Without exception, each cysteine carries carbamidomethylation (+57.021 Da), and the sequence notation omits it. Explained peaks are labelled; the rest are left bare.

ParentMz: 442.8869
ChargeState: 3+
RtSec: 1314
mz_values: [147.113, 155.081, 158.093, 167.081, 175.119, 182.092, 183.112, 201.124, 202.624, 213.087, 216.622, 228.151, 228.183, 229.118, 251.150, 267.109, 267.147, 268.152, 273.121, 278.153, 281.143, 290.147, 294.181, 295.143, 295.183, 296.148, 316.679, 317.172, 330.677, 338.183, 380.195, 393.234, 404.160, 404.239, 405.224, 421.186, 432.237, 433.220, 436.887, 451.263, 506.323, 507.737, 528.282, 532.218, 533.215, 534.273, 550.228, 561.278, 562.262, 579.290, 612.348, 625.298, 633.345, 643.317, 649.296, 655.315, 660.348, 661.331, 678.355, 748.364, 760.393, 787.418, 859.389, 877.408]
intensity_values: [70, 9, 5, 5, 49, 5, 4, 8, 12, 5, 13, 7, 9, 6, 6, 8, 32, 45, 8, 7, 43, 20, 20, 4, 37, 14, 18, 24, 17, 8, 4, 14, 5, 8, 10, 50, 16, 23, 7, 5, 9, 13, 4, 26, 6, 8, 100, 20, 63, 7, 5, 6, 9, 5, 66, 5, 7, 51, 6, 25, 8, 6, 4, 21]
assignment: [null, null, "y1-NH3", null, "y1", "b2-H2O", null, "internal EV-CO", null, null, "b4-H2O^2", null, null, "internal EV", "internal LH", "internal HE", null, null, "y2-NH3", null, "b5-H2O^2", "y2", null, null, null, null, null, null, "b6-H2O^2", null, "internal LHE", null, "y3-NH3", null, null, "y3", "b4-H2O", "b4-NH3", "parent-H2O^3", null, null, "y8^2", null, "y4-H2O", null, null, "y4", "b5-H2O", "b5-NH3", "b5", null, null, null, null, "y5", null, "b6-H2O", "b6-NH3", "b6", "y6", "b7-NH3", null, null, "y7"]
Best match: QALHEVVEMDR - 99%
PTMs: none; Chemical formula: C55H91N17O19S; Monoisotopic mass: 1325.6398 Da; Precursor mass error: -0.7 ppm; Protein: Alkaline phosphatase (ALPL, A0A3Q2GYF5); Organism: Equus caballus; Measured neutral mass: 1325.639 Da; Order taken from the database: Q1-L3

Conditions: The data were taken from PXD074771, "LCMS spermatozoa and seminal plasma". The sample analysed here came from Equus caballus. Conditions of this sample: material: seminal plasma. Cleaved with trypsin. Instrument used: Q Exactive HF. Fragmentation used: HCD.